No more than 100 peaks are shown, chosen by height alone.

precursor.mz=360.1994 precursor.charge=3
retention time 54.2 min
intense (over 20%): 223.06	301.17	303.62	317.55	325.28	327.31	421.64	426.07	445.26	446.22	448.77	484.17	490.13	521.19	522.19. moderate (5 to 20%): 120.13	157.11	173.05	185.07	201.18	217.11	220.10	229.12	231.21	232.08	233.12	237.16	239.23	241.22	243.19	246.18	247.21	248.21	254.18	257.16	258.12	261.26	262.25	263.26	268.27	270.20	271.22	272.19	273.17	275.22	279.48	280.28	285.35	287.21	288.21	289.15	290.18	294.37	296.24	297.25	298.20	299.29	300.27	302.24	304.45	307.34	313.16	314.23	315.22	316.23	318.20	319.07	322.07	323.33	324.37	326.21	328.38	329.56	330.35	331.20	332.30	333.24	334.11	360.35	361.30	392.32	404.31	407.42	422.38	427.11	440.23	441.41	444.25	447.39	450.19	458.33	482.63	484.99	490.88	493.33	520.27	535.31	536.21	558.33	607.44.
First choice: VHFHLPYR(+10)
Certainty: 0.95
Modified residues: a heavy SILAC label on R8 | Monoisotopic mass: 1077.5748 Da | Mass error: +1.5 ppm | Matched intensity: 20% | Backbone bonds with an ion: 4 of 7 | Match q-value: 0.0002 | Measured neutral mass: 1077.576 Da
Matched peaks:
| m/z | ion |
|---|---|
| 445.26 | y_3 |
| 521.19 | b_4 |
| 421.64 | y_6++ |
| 446.22 | y_3 13C |
| 522.19 | b_4 13C |
| 185.07 | y_1 |
| 237.16 | b_2 |
| 261.26 | b_4++ |
| 558.33 | y_4 |
| 120.13 | Imm-F |

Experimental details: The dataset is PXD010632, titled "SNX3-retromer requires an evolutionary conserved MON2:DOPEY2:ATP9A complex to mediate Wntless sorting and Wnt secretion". The material is from Homo sapiens. Experimental condition: strain: RPE-1; material: cell lysate; extract: GFP nanotrap immunoprecipitation; silac channels: GFP (light), GFP-SNX3 (medium), GFP-SNX12 (heavy). Enzyme: trypsin. Peptides were fragmented with CID and the spectra were recorded on LTQ Orbitrap Velos. Fragment tolerance: 0.5 m/z.